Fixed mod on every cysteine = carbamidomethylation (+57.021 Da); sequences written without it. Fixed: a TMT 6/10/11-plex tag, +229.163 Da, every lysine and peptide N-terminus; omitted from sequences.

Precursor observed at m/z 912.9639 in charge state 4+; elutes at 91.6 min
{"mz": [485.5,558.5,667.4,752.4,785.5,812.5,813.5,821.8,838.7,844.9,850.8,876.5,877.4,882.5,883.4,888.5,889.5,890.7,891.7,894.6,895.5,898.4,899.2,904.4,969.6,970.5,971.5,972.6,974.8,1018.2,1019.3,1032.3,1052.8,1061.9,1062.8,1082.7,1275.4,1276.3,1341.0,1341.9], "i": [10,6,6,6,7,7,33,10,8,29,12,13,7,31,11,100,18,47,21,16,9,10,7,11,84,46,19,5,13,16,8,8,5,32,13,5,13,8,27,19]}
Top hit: QFIAAQNLGPASGHGTPASSPSSSSLPSPMSPTPR (prob. 90%)
Modifications: only the fixed ones | Calculated mass: 3647.8205 Da | Precursor error: +1.6 ppm | Protein's organism: Homo sapiens | Precursor neutral mass: 3647.826 Da | Order not shown by the fragments: Q1-Q6, N7-L8, G9-T16, P17-A18, P21-S25, P27-S28, P29-R35
Interpreted peaks: 485.5 is y9^2+, 558.5 is b8^2+, 785.5 is y7, 888.5 is b6, 889.5 is b6 13C, 890.7 is b16^2+, 969.6 is y9, 970.5 is y9 13C, 974.8 is b18^2+, 1018.2 is b19^2+, 1052.8 is b20-H2O^2+, 1061.9 is b20^2+, 1082.7 is y10, 1275.4 is b25-H2O^2+, 1341.0 is b26^2+ or b11

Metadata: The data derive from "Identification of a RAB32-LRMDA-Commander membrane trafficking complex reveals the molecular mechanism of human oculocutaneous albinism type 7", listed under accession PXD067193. Sample origin: Homo sapiens. The digest was prepared with trypsin. Frag. method: CID. Fragment m/z values are accurate only to about 0.5.